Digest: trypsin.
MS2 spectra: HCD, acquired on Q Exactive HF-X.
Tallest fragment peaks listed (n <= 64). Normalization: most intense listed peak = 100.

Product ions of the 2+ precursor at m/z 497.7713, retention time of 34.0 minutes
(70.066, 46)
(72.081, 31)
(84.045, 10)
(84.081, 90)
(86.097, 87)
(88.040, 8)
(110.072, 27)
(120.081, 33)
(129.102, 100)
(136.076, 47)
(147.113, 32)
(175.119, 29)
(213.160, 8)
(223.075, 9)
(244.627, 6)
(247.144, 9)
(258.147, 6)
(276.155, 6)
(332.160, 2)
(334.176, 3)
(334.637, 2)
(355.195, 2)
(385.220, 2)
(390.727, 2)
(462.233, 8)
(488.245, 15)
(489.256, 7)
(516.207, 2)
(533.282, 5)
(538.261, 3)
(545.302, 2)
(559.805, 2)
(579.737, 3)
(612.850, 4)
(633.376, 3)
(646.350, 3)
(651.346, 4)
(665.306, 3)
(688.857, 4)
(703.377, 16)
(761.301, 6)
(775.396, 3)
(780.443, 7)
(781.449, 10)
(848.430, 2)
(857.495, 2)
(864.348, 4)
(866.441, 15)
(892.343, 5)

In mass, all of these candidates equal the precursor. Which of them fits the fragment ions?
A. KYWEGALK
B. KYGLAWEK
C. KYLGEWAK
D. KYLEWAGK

Candidate B.

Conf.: 99%
Assigned peaks:
84.045	imm. E-H2O
84.081	imm. K-NH3
86.097	imm. L/I
129.102	y(1)-H2O
136.076	imm. Y
147.113	y(1)
258.147	y(2)-H2O
276.155	y(2)
332.160	b(3)-NH3
334.176	internal YGL
462.233	y(3)
489.256	parent-NH3^2
646.350	y(5)
703.377	y(6)
848.430	b(7)
866.441	y(7)